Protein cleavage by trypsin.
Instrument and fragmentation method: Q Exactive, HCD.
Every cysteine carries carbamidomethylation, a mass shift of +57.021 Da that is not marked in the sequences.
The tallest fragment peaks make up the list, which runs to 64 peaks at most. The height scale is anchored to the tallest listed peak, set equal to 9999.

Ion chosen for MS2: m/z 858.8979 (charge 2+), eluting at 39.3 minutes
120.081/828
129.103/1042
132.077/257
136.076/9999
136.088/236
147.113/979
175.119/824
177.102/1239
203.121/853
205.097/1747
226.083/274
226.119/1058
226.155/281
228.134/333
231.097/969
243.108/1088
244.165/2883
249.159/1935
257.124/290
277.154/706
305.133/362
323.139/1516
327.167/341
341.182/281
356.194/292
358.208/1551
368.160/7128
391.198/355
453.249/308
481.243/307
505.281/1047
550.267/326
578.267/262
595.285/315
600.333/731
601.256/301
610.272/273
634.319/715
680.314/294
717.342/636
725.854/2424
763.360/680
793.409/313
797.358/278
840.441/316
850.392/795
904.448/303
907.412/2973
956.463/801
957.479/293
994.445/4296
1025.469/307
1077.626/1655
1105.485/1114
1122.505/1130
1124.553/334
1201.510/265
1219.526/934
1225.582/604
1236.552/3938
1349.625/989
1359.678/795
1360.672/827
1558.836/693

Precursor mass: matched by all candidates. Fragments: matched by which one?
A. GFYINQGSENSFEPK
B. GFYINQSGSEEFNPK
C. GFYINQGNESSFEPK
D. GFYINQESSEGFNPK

Option B.

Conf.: almost certain
Assignments: Imm-F 120.081 | y1-H2O 129.103 | Imm-Y 136.076 | y1 147.113 | a2 177.102 | b2 205.097 | y2-H2O 226.155 | int IN 228.134 | int NQ 243.108 | y2 244.165 | int YI-CO 249.159 | int YI 277.154 | y3-NH3 341.182 | int INQ 356.194 | y3 358.208 | b3 368.160 | int YIN 391.198 | a4 453.249 | b4 481.243 | y4 505.281 | b5 595.285 | y5 634.319 | y6 763.360 | y7 850.392 | y8 907.412 | y9 994.445 | y10-NH3 1105.485 | y10 1122.505 | y11-NH3 1219.526 | y11 1236.552 | y12 1349.625